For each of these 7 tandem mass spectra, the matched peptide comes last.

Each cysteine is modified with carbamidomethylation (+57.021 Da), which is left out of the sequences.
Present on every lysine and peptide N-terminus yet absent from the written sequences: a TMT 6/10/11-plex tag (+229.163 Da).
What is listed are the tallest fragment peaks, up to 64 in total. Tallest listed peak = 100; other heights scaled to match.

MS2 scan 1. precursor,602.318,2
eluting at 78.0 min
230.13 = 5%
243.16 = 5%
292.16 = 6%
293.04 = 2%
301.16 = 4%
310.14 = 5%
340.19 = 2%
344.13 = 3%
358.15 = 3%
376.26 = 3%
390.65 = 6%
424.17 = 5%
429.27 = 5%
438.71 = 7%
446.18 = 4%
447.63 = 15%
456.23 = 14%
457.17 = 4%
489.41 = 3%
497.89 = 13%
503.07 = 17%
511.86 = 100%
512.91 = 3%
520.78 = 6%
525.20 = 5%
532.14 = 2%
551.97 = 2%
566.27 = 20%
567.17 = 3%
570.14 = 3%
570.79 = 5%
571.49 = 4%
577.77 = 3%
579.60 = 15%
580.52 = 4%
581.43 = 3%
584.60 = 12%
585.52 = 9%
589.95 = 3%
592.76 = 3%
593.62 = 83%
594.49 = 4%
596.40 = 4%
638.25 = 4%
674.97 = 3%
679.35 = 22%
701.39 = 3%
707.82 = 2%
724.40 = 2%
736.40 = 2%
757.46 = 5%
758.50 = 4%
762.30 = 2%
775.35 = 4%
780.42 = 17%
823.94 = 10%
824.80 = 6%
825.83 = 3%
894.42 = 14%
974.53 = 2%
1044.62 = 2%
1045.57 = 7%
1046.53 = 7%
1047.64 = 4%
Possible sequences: {"QAHLTNQY": 0.99}
Elemental formula: C50[13C]4H83N14[15N]O16 | Calculated monoisotopic mass: 1202.6247 Da | Explained intensity: 56% | Bonds covered: 7 of 7 | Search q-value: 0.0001 | Cleavage: one end was not made by the enzyme
Annotation: b7^2+ (511.86), parent-18^2+ (593.62), b4 (679.35), b3 (566.27), b5 (780.42), b6^2+ (447.63), b6 (894.42), y2-18 (292.16), y4 (525.20), b2 (429.27), y2 (310.14), y3 (424.17), y5 (638.25), y6 (775.35), b3 isotope (567.17), b1 (358.15)

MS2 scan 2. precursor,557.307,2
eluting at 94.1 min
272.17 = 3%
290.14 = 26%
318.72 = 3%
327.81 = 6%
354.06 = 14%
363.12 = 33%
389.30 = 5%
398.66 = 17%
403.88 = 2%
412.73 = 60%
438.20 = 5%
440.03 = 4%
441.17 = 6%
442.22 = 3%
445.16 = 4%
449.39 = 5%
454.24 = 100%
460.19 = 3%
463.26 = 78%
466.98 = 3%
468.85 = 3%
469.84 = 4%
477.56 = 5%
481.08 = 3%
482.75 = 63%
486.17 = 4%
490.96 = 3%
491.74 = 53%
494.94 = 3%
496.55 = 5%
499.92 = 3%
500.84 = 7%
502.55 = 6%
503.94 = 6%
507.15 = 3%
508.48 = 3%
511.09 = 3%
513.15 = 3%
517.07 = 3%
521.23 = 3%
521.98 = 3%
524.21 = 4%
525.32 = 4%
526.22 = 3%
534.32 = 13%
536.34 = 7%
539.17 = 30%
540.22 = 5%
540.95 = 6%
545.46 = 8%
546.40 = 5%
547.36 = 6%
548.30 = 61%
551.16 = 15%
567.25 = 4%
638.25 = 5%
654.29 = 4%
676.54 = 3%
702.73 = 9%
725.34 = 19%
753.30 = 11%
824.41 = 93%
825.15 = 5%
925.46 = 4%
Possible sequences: {"AHESAVTGL": 0.99}
Elemental formula: C45[13C]4H81N12[15N]O16 | Calculated monoisotopic mass: 1112.6029 Da | Explained intensity: 55% | Bonds covered: 7 of 8 | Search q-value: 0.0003 | From protein: Pre-mRNA-processing factor 19 (Prpf19, Q9JMJ4) | Cleavage: one end was not made by the enzyme
Annotation: b6 (824.41), b7^2+ (463.26), parent-18^2+ (548.30), b6^2+ (412.73), b8^2+ (491.74), b5^2+ (363.12), a3 (539.17), y3 (290.14), b5 (725.34), y6 (547.36), y4 (389.30), b2 (438.20), b3 (567.25), b4 (654.29), b7 (925.46), y3-18 (272.17), y5 (460.19)

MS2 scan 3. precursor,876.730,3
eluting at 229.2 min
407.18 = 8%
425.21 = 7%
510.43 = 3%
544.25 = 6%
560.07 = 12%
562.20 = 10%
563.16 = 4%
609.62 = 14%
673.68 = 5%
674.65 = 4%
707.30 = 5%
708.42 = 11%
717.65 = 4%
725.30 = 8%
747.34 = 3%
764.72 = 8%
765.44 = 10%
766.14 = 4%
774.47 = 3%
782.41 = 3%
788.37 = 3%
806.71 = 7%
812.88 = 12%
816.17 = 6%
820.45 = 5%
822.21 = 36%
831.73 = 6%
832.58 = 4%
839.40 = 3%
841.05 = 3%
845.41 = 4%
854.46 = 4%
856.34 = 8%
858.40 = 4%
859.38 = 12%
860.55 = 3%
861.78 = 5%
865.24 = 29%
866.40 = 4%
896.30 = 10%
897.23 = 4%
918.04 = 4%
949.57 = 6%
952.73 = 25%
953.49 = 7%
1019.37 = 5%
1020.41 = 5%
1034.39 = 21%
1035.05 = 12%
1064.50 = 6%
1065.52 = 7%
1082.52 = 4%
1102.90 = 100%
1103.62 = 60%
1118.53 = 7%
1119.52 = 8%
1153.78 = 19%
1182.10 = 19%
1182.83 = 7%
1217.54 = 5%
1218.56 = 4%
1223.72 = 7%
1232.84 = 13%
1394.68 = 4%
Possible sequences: {"DDNNESDVVESLDEIYHTGTF": 0.90}
Elemental formula: C109[13C]4H167N26[15N]O45 | Calculated monoisotopic mass: 2627.1714 Da | Explained intensity: 49% | Bonds covered: 8 of 20 | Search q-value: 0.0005 | From protein: Lon protease homolog, mitochondrial (Lonp1, Q924S5) | Cleavage: one end was not made by the enzyme
Annotation: b17^2+ (1102.90), b13-18^2+ (822.21), b15^2+ (952.73), b16^2+ (1034.39), b9^2+ (609.62), b8^2+ (560.07), b11-18^2+ (708.42), y5 (562.20), b14^2+ (896.30), y6 (725.30), b12-18^2+ (764.72), y4-18 (407.18), y4 (425.21), b8 (1118.53), y5-18 (544.25), y9-18 (1064.50), y7-18 (820.45), b7 (1019.37), y6-18 (707.30), b9 (1217.54), b9 isotope (1218.56), y9 (1082.52), y5 isotope (563.16)

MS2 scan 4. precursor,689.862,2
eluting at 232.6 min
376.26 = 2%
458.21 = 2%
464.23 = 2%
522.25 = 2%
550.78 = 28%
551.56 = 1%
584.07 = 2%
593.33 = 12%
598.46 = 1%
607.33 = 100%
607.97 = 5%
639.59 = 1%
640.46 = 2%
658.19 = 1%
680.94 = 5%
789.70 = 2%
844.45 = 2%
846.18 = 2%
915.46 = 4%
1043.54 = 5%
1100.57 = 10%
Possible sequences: {"VAEEWAQGIF": 0.90}
Elemental formula: C62[13C]4H96N13[15N]O18 | Calculated monoisotopic mass: 1377.7132 Da | Explained intensity: 15% | Bonds covered: 4 of 9 | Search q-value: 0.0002 | From protein: Argininosuccinate lyase (Asl, P20673) | Cleavage: one end was not made by the enzyme
Annotation: b8 (1100.57), b7 (1043.54), parent-18^2+ (680.94), b6 (915.46), b5 (844.45), y4 (464.23)

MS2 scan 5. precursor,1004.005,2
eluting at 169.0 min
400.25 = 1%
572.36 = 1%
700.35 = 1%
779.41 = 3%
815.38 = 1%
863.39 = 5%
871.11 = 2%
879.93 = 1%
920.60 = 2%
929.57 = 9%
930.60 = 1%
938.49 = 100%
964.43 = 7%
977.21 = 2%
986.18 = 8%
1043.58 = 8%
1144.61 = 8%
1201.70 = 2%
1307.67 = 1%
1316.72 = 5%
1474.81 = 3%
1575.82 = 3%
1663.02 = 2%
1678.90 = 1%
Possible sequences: {"VATAQDDITGDGTTSNVL": 0.99}
Elemental formula: C80[13C]4H140N21[15N]O34 | Calculated monoisotopic mass: 2006.0007 Da | Explained intensity: 26% | Bonds covered: 10 of 17 | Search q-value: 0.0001 | From protein: T-complex protein 1 subunit zeta (Cct6a, F7ELS2) | Cleavage: one end was not made by the enzyme
Annotation: b9 (1144.61), b8 (1043.58), y10 (964.43), y9 (863.39), b11 (1316.72), b13 (1474.81), b14 (1575.82), b10 (1201.70), b6 (815.38), b2 (400.25), b5 (700.35), b4 (572.36)

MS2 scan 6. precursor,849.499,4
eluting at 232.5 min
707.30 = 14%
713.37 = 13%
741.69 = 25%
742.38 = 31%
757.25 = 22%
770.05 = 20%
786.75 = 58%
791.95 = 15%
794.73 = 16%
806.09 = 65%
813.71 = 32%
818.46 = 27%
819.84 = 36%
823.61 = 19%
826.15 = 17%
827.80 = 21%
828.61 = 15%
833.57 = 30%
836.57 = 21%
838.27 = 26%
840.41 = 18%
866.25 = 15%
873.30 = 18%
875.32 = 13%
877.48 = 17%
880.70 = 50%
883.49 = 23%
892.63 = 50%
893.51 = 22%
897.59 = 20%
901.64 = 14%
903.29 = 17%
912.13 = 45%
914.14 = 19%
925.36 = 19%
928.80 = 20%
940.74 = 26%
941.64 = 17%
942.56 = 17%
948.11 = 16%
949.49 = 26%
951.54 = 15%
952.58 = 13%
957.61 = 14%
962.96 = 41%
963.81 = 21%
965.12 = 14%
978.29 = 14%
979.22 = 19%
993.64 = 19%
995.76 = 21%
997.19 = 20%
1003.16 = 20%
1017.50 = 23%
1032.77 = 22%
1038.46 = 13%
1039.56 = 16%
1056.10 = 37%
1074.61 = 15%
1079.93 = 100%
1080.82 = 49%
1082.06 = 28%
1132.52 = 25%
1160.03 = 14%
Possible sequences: {"YNTFGEALKQPDGIAVVGIFLKIGR with an M+1 precursor": 0.99}
Elemental formula: C150[13C]12H260N35[15N]3O40 | Calculated monoisotopic mass: 3392.9793 Da | Explained intensity: 21% | Bonds covered: 6 of 24 | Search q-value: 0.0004 | From protein: Carbonic anhydrase 3 (Ca3, P14141)
Annotation: b10^2+ (806.09), y13^2+ (786.75), y21^3+ (880.70), y15^2+ (892.63), b12^2+ (912.13), b13^2+ (940.74), b15^2+ (1032.77), b14^2+ (997.19)

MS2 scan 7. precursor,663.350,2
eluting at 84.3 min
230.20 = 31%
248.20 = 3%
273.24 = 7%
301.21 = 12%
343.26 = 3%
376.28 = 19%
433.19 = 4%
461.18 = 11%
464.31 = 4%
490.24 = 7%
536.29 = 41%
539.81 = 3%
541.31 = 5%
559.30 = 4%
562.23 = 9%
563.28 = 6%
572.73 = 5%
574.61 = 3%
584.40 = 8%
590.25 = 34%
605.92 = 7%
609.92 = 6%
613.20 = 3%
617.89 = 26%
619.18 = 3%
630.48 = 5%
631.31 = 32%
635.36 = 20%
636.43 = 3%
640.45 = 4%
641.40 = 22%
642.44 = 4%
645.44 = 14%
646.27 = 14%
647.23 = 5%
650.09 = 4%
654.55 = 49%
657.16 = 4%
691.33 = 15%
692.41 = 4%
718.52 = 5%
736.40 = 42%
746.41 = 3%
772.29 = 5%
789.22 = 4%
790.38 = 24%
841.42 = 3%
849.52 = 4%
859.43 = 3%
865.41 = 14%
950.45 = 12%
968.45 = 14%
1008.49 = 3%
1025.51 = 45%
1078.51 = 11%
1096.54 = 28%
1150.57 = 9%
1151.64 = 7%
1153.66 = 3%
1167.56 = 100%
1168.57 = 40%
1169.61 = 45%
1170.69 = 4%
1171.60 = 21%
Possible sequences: {"ACETVCK": 0.99}
Elemental formula: C49[13C]8H98N12[15N]2O17S2 | Calculated monoisotopic mass: 1324.6885 Da | Explained intensity: 41% | Bonds covered: 6 of 6 | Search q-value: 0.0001 | From protein: S-adenosylmethionine synthase isoform type-1 (Mat1a, P13444) | Cleavage: one end was not made by the enzyme
Annotation: parent-18^2+ (654.55), y6 (1025.51), y4 (736.40), y2 (536.29), b3 (590.25), b5 (790.38), y3 (635.36), y1 (376.28), b4 (691.33), y5 (865.41), b6 (950.45), b1 (301.21), b2 (461.18), a3 (562.23), a1 (273.24), b5-18 (772.29), y4-18 (718.52), b4 isotope (692.41), y6-17 (1008.49), y3 isotope (636.43)

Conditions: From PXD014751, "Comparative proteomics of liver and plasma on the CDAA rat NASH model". Species: Rattus norvegicus. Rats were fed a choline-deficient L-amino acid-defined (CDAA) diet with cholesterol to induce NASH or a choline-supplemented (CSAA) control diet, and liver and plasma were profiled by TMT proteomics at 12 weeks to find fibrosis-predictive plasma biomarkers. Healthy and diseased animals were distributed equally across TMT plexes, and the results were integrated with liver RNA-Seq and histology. Sample conditions: strain: Han Wistar (RjHan:WI); time: 12 weeks on diet; diet: CDAA and CSAA animals mixed in one TMT plex. Proteins were subjected to digestion with trypsin. Precursors were fragmented using CID; instrument: Orbitrap Fusion Lumos. Expect fragment mass errors of up to 0.5 m/z.